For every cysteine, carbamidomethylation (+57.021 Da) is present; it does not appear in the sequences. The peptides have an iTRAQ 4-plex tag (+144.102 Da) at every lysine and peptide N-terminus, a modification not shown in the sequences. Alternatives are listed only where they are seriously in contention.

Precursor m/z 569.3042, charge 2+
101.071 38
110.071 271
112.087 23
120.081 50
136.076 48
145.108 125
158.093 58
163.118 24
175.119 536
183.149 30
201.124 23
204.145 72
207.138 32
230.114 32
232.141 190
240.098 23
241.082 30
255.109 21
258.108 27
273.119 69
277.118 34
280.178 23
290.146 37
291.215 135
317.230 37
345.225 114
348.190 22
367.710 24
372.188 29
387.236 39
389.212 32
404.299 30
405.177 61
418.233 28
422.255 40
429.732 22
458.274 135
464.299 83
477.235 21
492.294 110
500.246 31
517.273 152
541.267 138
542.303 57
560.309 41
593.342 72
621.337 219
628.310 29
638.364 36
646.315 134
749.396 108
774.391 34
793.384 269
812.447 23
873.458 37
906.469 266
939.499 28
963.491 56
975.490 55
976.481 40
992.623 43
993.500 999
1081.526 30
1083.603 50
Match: SLFEQVDR
How sure: confident
Elemental formula: C47[13C]3H80N13[15N]O16 | Precursor error: -0.8 ppm | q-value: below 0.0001 | Species: Mus musculus | Residues the ladder does not order: none
Matched peaks: y1 (175.119); y2 (290.146); y3 (389.212); y4 (517.273); y5 (646.315); y6 (793.384); y7 (906.469); b1 (232.141); b2 (345.225); b3 (492.294); b4 (621.337); b5 (749.396); b7 (963.491); y1-17 (158.093); y2-17 (273.119); y3-17 (372.188); y4-17 (500.246); y5-18 (628.310); a1 (204.145); a2 (317.230); a3 (464.299); a4 (593.342); internal EQ-28 (230.114); internal EQ-18 (240.098); internal EQ (258.108); internal FE (277.118); internal FEQ (405.177); imm Q (101.071); imm R-17 (112.087); imm F (120.081); intact tag (145.108)

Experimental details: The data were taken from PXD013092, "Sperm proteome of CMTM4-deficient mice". The sample was obtained from Mus musculus. Sample conditions: material: sperm; itraq mix: Cmtm4 knockout and wild type. Proteins were subjected to digestion with trypsin. The peptides were measured on Q Exactive.